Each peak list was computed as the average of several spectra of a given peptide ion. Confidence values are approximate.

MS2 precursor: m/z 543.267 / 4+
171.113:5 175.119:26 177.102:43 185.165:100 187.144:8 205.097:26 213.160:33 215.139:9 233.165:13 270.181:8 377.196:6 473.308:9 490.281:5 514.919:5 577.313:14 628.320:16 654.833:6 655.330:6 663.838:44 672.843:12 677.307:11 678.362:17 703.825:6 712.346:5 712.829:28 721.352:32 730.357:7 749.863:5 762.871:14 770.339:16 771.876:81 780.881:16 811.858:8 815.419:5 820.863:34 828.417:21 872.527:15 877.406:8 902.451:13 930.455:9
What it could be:
#1 VLGFITDAGGRT[Phospho]SHTSIMAR	about even
#2 VLGFITDAGGRTS[Phospho]HTSIMAR	about even
The peaks do not settle the modification site.
Protein's organism: Escherichia coli
Assigned peaks for the leading candidate: int. LG = 171.113, y(1) = 175.119, int. GF-28 = 177.102, a(2) = 185.165, int. IT-28 = 187.144, int. GF = 205.097, b(2) = 213.160, int. IT = 215.139, b(3) = 270.181, y(3) = 377.196, y(4) = 490.281, y(5) = 577.313, y(12)-98^2+ = 628.320, y(13)-98^2+ = 663.838, y(12)^2+ = 677.307, y(6) = 678.362, y(13)-18^2+ = 703.825, y(13)^2+ = 712.829, y(14)-98^2+ = 721.352, y(14)^2+ = 770.339, y(15)-98^2+ = 771.876, y(15)-18^2+ = 811.858, y(7) = 815.419, y(15)^2+ = 820.863, y(16)-98^2+ = 828.417, y(16)^2+ = 877.406, y(8) = 902.451, y(18)-98^2+ = 930.455

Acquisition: The sample originates from Escherichia coli. The fragments were produced by HCD.